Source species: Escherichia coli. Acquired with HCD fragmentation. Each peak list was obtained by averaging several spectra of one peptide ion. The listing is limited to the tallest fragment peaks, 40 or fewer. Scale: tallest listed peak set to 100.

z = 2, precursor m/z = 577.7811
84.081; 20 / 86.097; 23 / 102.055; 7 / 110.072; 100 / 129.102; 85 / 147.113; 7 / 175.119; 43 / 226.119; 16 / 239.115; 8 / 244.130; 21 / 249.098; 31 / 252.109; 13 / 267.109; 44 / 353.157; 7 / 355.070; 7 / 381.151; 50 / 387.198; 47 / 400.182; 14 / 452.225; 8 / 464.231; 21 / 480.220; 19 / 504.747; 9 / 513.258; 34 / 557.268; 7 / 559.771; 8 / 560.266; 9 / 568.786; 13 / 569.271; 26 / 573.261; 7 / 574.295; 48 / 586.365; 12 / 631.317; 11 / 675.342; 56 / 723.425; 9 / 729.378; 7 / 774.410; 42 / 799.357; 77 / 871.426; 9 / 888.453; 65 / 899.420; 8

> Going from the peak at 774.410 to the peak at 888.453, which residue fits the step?
The gap equals 114.043 and corresponds to asparagine (N), which has a residue mass of 114.043.

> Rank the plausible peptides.
[Acetyl]-SHNVTPNTSR (prob. 0.99)

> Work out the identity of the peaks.
- 110.072: imm. H
- 888.453: y8
- 675.342: y6
- 381.151: b3
- 574.295: y5
- 267.109: b2
- 175.119: y1
- 774.410: y7
- 513.258: y9^2
- 249.098: b2-18
- 569.271: parent-17^2
- 480.220: b4
- 400.182: internal PNTS
- 252.109: internal HN
- 504.747: y9-17^2
- 871.426: y8-17
- 452.225: a4
- 239.115: a2
- 102.055: a1
- 557.268: y5-17
- 353.157: a3

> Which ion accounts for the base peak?
Ion imm. H is the peak at m/z 110.072: the immonium ion of histidine.

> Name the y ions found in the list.
y1, y5, y6, y7, y8 and y9.